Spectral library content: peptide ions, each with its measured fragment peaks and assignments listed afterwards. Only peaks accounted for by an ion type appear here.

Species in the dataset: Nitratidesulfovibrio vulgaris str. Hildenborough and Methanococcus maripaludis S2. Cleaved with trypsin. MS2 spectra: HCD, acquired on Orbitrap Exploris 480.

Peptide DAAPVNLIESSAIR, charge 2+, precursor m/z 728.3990
102.056  12% <immonium E>
159.077  20% <a2>
175.120  29% <y1>
187.072  61% <b2>
258.111  18% <b3>
311.173  38% <int(PVN)>
424.256  29% <int(PVNL)>
533.308  30% <y5>
591.330  11% <y11-NH3^2>
599.845  63% <y11^2>
635.365  12% <y12^2>
662.349  74% <y6>
775.433  99% <y7>
888.520  45% <y8>
1002.562  100% <y9>
1101.628  26% <y10>
1198.687  76% <y11>
Confidence: firm

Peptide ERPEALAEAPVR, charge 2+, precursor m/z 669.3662
175.120  41% <y1>
227.105  6% <int(PE)>
269.125  42% <b2-NH3>
286.152  35% <b2>
298.140  9% <int(PEA)>
354.215  19% <y3-NH3>
371.241  5% <y3>
425.249  5% <y4-NH3>
442.278  54% <y4>
512.249  12% <b4>
526.794  20% <y10^2>
571.324  5% <y5>
596.337  8% <y11-NH3^2>
604.844  80% <y11^2>
642.364  12% <y6>
660.359  100% <parent-H2O^2>
755.452  9% <y7>
767.412  8% <b7>
826.485  19% <y8>
868.456  6% <a8>
896.450  45% <b8>
939.492  7% <a9>
967.488  28% <b9>
1052.578  95% <y10>
1163.615  18% <b11>
Confidence: firm

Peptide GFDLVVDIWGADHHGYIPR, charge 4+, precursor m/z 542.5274
120.081  59% <immonium F>
159.092  51% <immonium W>
177.103  100% <a2>
205.098  23% <b2>
272.174  23% <y2>
314.172  12% <int(VVD)>
320.125  31% <b3>
328.187  27% <int(DLV)>
433.209  9% <b4>
440.235  20% <y7^2>
533.270  9% <y9^2>
552.770  11% <y10-H2O^2>
561.778  89% <y10^2>
605.344  36% <y5>
645.812  11% <y11-H2O^2>
646.308  18% <y11-NH3^2>
654.817  96% <y11^2>
711.360  22% <y12^2>
742.404  29% <y6>
768.875  62% <y13^2>
818.410  51% <y14^2>
867.946  19% <y15^2>
879.466  11% <y7>
1122.549  15% <y10>
Confidence: firm

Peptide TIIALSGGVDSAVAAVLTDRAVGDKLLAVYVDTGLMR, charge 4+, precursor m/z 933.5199
136.076  16% <immonium Y>
157.134  20% <int(IA-CO)>
185.129  26% <int(IA)>
187.145  78% <a2>
215.139  76% <b2>
328.224  44% <b3>
381.250  21% <b4-H2O>
399.262  57% <b4>
577.314  24% <y5>
674.317  19% <y6-H2O>
791.413  20% <y7>
875.465  19% <y16^2>
935.513  16% <y27^3>
954.476  39% <y8>
1014.545  22% <b11>
1044.907  28% <y31^3>
1053.542  25% <y9>
1073.920  46% <y32^3>
1074.247  100% <y32^3 iso1>
1111.608  20% <y33^3>
1111.942  50% <y33^3 iso1>
1124.579  31% <y10>
1135.283  15% <y34^3>
1153.627  16% <y21^2>
1154.134  26% <y21^2 iso1>
1237.663  24% <y11>
1238.679  33% <y23^2>
1274.226  35% <y24^2>
1295.249  46% <b27-H2O^2>
1323.734  15% <y25^2>
1324.245  26% <y25^2 iso1>
1350.742  15% <y12>
1460.288  20% <y28^2>
1460.807  29% <y13-H2O>
Confidence: firm

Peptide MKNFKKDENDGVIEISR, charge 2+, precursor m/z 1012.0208
175.119  11% <y1>
234.124  5% <int(NF-CO)>
260.144  15% <b2>
262.119  7% <int(NF)>
262.152  11% <y2>
276.172  5% <int(FK)>
356.175  4% <b3-H2O>
357.160  4% <b3-NH3>
374.187  23% <b3>
375.237  18% <y3>
390.216  8% <int(KNF)>
493.259  10% <a4>
518.311  5% <int(KNFK)>
521.256  26% <b4>
617.361  13% <y5>
632.326  5% <b5-NH3>
649.351  35% <b5>
751.894  9% <y13^2>
752.397  10% <y13^2 iso1>
773.453  69% <y7>
777.447  26% <b6>
825.425  13% <y14^2>
873.445  4% <y15-H2O^2>
873.945  10% <y15-NH3^2>
874.450  12% <y15-NH3^2 iso1>
882.455  43% <y15^2>
882.952  51% <y15^2 iso1>
888.474  10% <y8>
892.474  17% <b7>
946.499  12% <y16^2>
1002.531  18% <y9>
1003.017  35% <parent-H2O^2>
1003.514  100% <parent-NH3^2>
1021.514  10% <b8>
1113.557  3% <y10-H2O>
1131.567  31% <y10>
1135.557  4% <b9>
1229.574  3% <y11-NH3>
1246.594  62% <y11>
1250.588  29% <b10>
1374.691  63% <y12>
1406.662  5% <b12>
1502.780  22% <y13>
1519.769  5% <b13>
1648.807  4% <b14>
1649.837  11% <y14>
1763.881  3% <y15>
Confidence: firm